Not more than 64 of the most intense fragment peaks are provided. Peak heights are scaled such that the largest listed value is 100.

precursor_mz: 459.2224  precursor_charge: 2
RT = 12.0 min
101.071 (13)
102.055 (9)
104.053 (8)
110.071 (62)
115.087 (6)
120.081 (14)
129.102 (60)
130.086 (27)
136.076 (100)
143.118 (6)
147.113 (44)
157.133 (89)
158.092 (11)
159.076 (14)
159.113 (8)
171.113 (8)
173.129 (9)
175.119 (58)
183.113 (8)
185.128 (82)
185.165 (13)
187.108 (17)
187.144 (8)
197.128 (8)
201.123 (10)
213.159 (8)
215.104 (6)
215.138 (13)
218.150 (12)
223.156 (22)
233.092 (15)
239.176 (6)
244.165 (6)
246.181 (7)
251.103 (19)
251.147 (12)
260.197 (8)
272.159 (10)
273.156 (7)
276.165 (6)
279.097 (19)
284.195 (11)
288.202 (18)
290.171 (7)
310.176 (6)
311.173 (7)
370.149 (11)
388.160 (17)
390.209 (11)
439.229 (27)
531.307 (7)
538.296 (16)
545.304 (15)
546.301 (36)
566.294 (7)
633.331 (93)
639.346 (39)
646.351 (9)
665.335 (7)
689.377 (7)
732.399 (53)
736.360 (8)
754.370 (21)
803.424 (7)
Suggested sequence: YDTVYTR
Estimated confidence: secure, 99%
Modified residues: none
Elemental formula: C41H60N10O14
Monoisotopic mass: 916.4290 Da
Explained intensity: 25%
Bonds covered: 6 of 6
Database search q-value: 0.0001
Protein match: Protein TAB2 homolog, chloroplastic (ATAB2, Q9SFB3)
Species: Arabidopsis thaliana
Residues the ladder does not order: none
Annotated peaks:
mz,ion
136.076,Imm-Y
158.092,y1-NH3
175.119,y1
251.103,a2
276.165,y2
279.097,b2
311.173,y5-H2O^2
439.229,y3
538.296,y4
639.346,y5
736.360,y6-H2O
754.370,y6
Looks chimeric with: ALVSGVSQR, charge 2, m/z 458.76; its peaks: b2 185.128, b3 284.195, y3 390.209, y5 546.301, y6 633.331, y7 732.399

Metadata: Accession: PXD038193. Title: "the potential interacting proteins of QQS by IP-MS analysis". Sampled organism(s): Arabidopsis thaliana. Experimental condition: material: anthers; time: flower stage 12-15; genotype: QQS overexpression (35S:QQS-GFP); extract: anti-GFP immunoprecipitation. The digest was prepared with trypsin. MS2 spectra: HCD, acquired on LTQ.